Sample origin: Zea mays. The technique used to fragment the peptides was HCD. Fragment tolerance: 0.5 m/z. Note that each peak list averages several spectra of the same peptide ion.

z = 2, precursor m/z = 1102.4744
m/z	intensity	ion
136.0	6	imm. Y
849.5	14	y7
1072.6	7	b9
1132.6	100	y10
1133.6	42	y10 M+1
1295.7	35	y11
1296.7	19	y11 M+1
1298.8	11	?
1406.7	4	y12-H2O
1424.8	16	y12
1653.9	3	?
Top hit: FSSDDVEEYPGEIHYSSSR
How sure: tentative, 60%